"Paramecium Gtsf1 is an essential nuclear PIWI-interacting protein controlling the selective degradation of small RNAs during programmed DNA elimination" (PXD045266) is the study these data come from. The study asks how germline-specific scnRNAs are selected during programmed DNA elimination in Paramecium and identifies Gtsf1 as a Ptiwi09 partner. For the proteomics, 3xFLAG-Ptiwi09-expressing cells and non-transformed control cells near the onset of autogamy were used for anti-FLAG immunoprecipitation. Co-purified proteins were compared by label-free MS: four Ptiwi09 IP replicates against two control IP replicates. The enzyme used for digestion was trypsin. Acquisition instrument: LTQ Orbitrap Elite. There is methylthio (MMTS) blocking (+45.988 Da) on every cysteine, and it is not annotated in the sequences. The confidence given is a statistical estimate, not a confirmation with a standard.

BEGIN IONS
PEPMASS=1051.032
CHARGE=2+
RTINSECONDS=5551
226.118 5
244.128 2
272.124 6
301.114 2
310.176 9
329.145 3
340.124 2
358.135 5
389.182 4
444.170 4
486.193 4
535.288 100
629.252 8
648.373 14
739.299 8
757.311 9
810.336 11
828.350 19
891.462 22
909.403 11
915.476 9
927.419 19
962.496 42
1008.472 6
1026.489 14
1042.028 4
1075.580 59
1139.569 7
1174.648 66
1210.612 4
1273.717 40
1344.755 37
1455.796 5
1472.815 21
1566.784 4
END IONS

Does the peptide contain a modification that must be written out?
No, nothing to report.

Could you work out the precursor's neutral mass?
Result 2100.049 Da; calc: (m/z − 1.00728) × 2.

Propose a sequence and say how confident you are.
DGVGDGQQAVVLANELPQYK (99%)

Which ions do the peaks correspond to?
y2 +YK = 310.176 | y4 +PQ = 535.288 | y5 +L = 648.373 | y7 +NE = 891.462 | y8 +A = 962.496 | y9 +L = 1075.580 | y10 +V = 1174.648 | y11 +V = 1273.717 | y12 +A = 1344.755 | y13 +Q = 1472.815 | y17²⁺ = 915.476 | b3 +DGV = 272.124 | b4 +G = 329.145 | b5 +D = 444.170 | b7 +GQ = 629.252 | b8 +Q = 757.311 | b9 +A = 828.350 | b10 +V = 927.419 | b11 +V = 1026.489 | b12 +L = 1139.569 | b13 +A = 1210.612 | b16 +NEL = 1566.784 | y13-NH3 = 1455.796 | b8-H2O = 739.299 | b9-H2O = 810.336 | b10-H2O = 909.403 | b11-H2O = 1008.472 | a3 = 244.128 | prec-H2O²⁺ = 1042.028 | internal PQ = 226.118 | internal DGQ = 301.114 | internal GDGQ = 358.135 | internal PQY = 389.182

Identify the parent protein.
Uncharacterized protein (POCTA_138.1.T0710179, A0A8S1VPL6, Paramecium octaurelia), residues 607 to 626; the same sequence is also encoded elsewhere (other genes: 2).

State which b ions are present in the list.
b3, b4, b5, b7, b8, b9, b10, b11, b12, b13 and b16.

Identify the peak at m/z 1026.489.
Peak at m/z 1026.489, assigned b11: the first 11 residues (DGVGDGQQAVV), charge 1+.